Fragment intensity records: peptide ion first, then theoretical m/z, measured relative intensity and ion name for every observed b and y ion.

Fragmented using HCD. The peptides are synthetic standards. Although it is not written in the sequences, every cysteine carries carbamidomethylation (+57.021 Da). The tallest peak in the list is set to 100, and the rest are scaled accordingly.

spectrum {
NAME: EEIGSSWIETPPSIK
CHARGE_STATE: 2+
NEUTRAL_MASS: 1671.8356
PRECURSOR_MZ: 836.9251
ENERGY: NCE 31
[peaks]
147.113 <4> "y1"; 259.092 <38> "b2"; 260.197 <2> "y2"; 347.229 <4> "y3";
372.177 <3> "b3"; 429.198 <3> "b4"; 444.282 <11> "y4"; 516.230 <2> "b5";
541.334 <100> "y5"; 603.262 <1> "b6"; 642.382 <22> "y6"; 771.425 <18> "y7";
789.341 <1> "b7"; 884.509 <18> "y8"; 1070.588 <10> "y9"; 1157.620 <8> "y10";
1244.652 <4> "y11"; 1301.674 <12> "y12"; 1414.758 <3> "y13"
}

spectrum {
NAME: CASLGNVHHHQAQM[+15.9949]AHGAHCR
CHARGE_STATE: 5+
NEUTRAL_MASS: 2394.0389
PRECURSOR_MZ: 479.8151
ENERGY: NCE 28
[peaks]
175.119 <2> "y1"; 232.075 <18> "b2"; 236.608 <4> "y3^2+"; 300.637 <11> "y5^2+";
319.107 <9> "b3"; 335.150 <2> "y2"; 369.167 <17> "y6^2+"; 404.685 <6> "y7^2+";
414.525 <2> "b11^3+"; 432.191 <3> "b4"; 472.209 <15> "y3"; 473.875 <15> "y12^3+";
478.203 <8> "y8^2+"; 488.725 <4> "b9^2+"; 519.562 <20> "y13^3+"; 543.246 <12> "y4";
557.254 <7> "b10^2+"; 565.248 <24> "y14^3+"; 577.751 <19> "y10^2+"; 598.271 <10> "y15^3+";
600.267 <32> "y5"; 636.285 <13> "y16^3+"; 641.780 <9> "y11^2+"; 655.292 <100> "y17^3+";
687.639 <2> "b19^3+"; 692.987 <16> "y18^3+"; 710.310 <17> "y12^2+"; 721.998 <8> "y19^3+";
737.326 <8> "y6"; 778.839 <9> "y13^2+"
}

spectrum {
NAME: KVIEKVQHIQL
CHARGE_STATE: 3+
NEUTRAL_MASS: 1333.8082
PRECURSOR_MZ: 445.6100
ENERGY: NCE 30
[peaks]
132.102 <90> "y1"; 228.171 <3> "b2"; 260.160 <23> "y2"; 341.255 <16> "b3";
373.245 <6> "y3"; 433.266 <10> "y7^2+"; 470.297 <13> "b4"; 481.793 <100> "b8^2+";
497.788 <16> "y8^2+"; 510.303 <10> "y4"; 538.335 <52> "b9^2+"; 554.330 <16> "y9^2+";
602.364 <32> "b10^2+"; 638.362 <6> "y5"; 737.430 <10> "y6"; 865.525 <10> "y7";
962.578 <19> "b8"; 994.568 <6> "y8"
}

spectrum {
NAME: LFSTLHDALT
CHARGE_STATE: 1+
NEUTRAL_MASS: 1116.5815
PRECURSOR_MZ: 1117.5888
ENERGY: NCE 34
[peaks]
261.160 <55> "b2"; 348.192 <10> "b3"; 419.214 <6> "y4"; 449.239 <15> "b4";
556.273 <66> "y5"; 562.324 <10> "b5"; 669.357 <9> "y6"; 699.382 <33> "b6";
814.409 <100> "b7"; 857.436 <35> "y8"; 885.446 <74> "b8"; 998.531 <21> "b9"
}

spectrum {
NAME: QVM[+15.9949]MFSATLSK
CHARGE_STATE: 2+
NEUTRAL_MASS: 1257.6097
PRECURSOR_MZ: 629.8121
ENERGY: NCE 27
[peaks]
147.113 <20> "y1"; 228.134 <30> "b2"; 234.145 <38> "y2"; 347.229 <20> "y3";
375.170 <17> "b3"; 448.277 <20> "y4"; 516.249 <28> "y9^2+"; 519.314 <20> "y5";
565.783 <8> "y10^2+"; 606.346 <100> "y6"; 753.414 <97> "y7"; 884.455 <82> "y8";
1031.490 <75> "y9"; 1130.558 <3> "y10"
}

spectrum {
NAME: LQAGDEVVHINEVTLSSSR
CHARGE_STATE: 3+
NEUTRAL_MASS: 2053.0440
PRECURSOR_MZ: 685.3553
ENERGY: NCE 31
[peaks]
175.119 <7> "y1"; 242.150 <73> "b2"; 313.187 <8> "b3"; 349.183 <4> "y3";
436.215 <14> "y4"; 549.299 <10> "y5"; 621.826 <38> "y11^2+"; 650.347 <25> "y6";
653.325 <2> "b12^2+"; 671.360 <13> "y12^2+"; 720.894 <7> "y13^2+"; 749.415 <13> "y7";
785.415 <9> "y14^2+"; 842.929 <8> "y15^2+"; 871.439 <29> "y16^2+"; 878.458 <8> "y8";
906.958 <100> "y17^2+"; 949.474 <1> "b9"; 970.987 <2> "y18^2+"; 992.501 <46> "y9";
1105.585 <28> "y10"; 1242.644 <31> "y11"; 1341.712 <9> "y12"
}

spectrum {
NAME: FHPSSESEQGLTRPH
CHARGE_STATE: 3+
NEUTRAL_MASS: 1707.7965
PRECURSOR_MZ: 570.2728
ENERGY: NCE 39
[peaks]
156.077 <16> "y1"; 253.130 <27> "y2"; 255.643 <2> "y4^2+"; 285.135 <100> "b2";
312.185 <2> "y5^2+"; 340.696 <2> "y6^2+"; 382.187 <2> "b3"; 409.231 <7> "y3";
469.219 <2> "b4"; 510.278 <35> "y4"; 556.251 <2> "b5"; 623.362 <12> "y5";
680.384 <57> "y6"; 685.294 <6> "b6"; 712.842 <2> "y13^2+"; 772.326 <5> "b7";
808.442 <20> "y7"; 901.369 <2> "b8"; 937.485 <7> "y8"; 1024.517 <12> "y9";
1086.449 <1> "b10"; 1153.560 <4> "y10"; 1240.592 <7> "y11"; 1327.624 <9> "y12"
}

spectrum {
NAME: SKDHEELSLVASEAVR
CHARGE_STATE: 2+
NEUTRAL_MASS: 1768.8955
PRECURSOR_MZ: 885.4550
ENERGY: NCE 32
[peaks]
175.119 <51> "y1"; 216.134 <6> "b2"; 331.161 <10> "b3"; 345.224 <16> "y3";
468.220 <43> "b4"; 561.299 <18> "y5"; 597.263 <44> "b5"; 632.336 <60> "y6";
720.378 <55> "y13^2+"; 726.305 <34> "b6"; 731.405 <44> "y7"; 777.892 <38> "y14^2+";
839.389 <29> "b7"; 841.939 <7> "y15^2+"; 844.489 <40> "y8"; 926.421 <17> "b8";
931.521 <100> "y9"; 1039.505 <11> "b9"; 1044.605 <48> "y10"; 1138.574 <17> "b10";
1173.647 <91> "y11"; 1302.690 <66> "y12"; 1439.749 <11> "y13"
}

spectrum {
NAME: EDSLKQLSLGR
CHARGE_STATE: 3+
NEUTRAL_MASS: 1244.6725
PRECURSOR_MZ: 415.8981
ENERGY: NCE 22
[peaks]
173.116 <4> "y3^2+"; 175.119 <4> "y1"; 216.632 <8> "y4^2+"; 232.140 <33> "y2";
245.077 <4> "b2"; 273.174 <4> "y5^2+"; 332.109 <1> "b3"; 337.203 <1> "y6^2+";
345.224 <60> "y3"; 401.251 <22> "y7^2+"; 432.257 <100> "y4"; 457.793 <7> "y8^2+";
501.309 <31> "y9^2+"; 545.341 <17> "y5"; 558.822 <12> "y10^2+"; 673.399 <6> "y6";
701.346 <4> "b6"; 814.430 <1> "b7"
}

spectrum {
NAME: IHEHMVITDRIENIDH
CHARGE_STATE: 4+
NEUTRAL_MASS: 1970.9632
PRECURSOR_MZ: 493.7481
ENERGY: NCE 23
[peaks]
156.077 <44> "y1"; 251.150 <14> "b2"; 259.130 <7> "b4^2+"; 271.104 <5> "y2";
324.650 <24> "b5^2+"; 374.184 <39> "b6^2+"; 380.193 <3> "b3"; 409.211 <3> "y10^3+";
430.726 <8> "b7^2+"; 448.733 <5> "y7^2+"; 481.250 <3> "b8^2+"; 485.914 <7> "y12^3+";
498.231 <2> "y4"; 506.246 <5> "y8^2+"; 517.252 <31> "b4"; 530.268 <5> "b13^3+";
531.600 <3> "y13^3+"; 538.763 <3> "b9^2+"; 556.770 <51> "y9^2+"; 574.614 <37> "y14^3+";
606.305 <12> "b15^3+"; 613.312 <100> "y10^2+"; 620.300 <64> "y15^3+"; 648.292 <14> "b5";
662.846 <39> "y11^2+"; 728.367 <7> "y12^2+"; 747.361 <7> "b6"; 794.899 <7> "b13^2+"
}

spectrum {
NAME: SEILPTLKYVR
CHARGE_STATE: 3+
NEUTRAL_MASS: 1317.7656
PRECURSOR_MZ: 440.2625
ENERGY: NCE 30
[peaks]
175.119 <3> "y1"; 217.082 <28> "b2"; 274.187 <1> "y2"; 330.166 <3> "b3";
390.242 <7> "y6^2+"; 437.251 <9> "y3"; 438.769 <100> "y7^2+"; 495.311 <24> "y8^2+";
551.853 <10> "y9^2+"; 565.346 <12> "y4"; 678.430 <11> "y5"; 779.477 <10> "y6";
876.530 <39> "y7"; 989.614 <2> "y8"
}

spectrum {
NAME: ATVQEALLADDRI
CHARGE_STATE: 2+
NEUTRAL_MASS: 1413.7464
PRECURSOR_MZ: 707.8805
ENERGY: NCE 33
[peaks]
173.092 <24> "b2"; 272.160 <4> "b3"; 288.203 <32> "y2"; 400.219 <11> "b4";
403.230 <75> "y3"; 518.257 <30> "y4"; 529.262 <12> "b5"; 572.304 <6> "y10^2+";
589.294 <94> "y5"; 600.299 <8> "b6"; 702.378 <100> "y6"; 713.383 <4> "b7";
815.462 <72> "y7"; 826.467 <1> "b8"; 886.499 <96> "y8"; 1015.542 <91> "y9";
1127.558 <6> "b11"; 1143.600 <52> "y10"; 1242.669 <10> "y11"
}

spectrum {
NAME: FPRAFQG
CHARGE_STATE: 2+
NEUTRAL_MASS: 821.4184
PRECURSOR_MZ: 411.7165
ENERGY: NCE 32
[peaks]
204.098 <7> "y2"; 236.637 <10> "b4^2+"; 401.230 <15> "b3"; 472.267 <67> "b4";
578.305 <22> "y5"; 619.335 <75> "b5"; 675.357 <100> "y6"; 747.394 <6> "b6"
}

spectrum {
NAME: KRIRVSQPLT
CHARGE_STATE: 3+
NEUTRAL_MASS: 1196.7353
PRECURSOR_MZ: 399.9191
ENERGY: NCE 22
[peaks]
120.066 <12> "y1"; 434.777 <100> "b7^2+"; 483.304 <3> "b8^2+"; 539.846 <54> "b9^2+"
}